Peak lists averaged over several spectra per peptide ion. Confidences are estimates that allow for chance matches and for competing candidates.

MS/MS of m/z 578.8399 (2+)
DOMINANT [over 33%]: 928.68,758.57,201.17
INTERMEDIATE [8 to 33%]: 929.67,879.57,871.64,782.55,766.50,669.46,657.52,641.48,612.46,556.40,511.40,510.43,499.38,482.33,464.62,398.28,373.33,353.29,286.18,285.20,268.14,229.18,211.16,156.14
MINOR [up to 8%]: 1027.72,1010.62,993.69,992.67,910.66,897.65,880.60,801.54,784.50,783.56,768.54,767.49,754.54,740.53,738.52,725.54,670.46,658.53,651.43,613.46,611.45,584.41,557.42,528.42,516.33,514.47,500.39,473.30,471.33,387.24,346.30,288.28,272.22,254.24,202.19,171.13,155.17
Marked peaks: a2 at 201.17 | y8 at 928.68 | y6 at 758.57 | y5 at 657.52 | y4 at 510.43 | b2-H2O at 211.16 | y8 isotope at 929.67 | y3 at 373.33 | b7-H2O at 766.50 | b3 at 286.18 | b5-H2O at 482.33 | b2 at 229.18 | b8-H2O at 879.57 | y7 at 871.64 | b3-H2O at 268.14 | y4 isotope at 511.40 | y5 isotope at 658.53 | y8-H2O at 910.66 | b5 at 500.39 | y9 2+ at 514.47 | b9-H2O at 992.67 | y6-H2O at 740.53 | b8-H2O isotope at 880.60 | b8 at 897.65 | b7 at 784.50 | b9 at 1010.62 | y9 at 1027.72 | b9-H2O isotope at 993.69
Candidate: EVGLTFHLLK, high, 99%
Modified residues: none
Elemental formula: C55H89N13O14
Monoisotopic mass: 1155.6652 Da
Intensity explained: 65%
Protein match: Chalcone synthase C2 (C2, P24825)
Location: 264-273

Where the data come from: The analysed material came from Zea mays. Ion dissociation was performed by HCD. Fragments were measured at unit resolution, so match them within 0.5 m/z.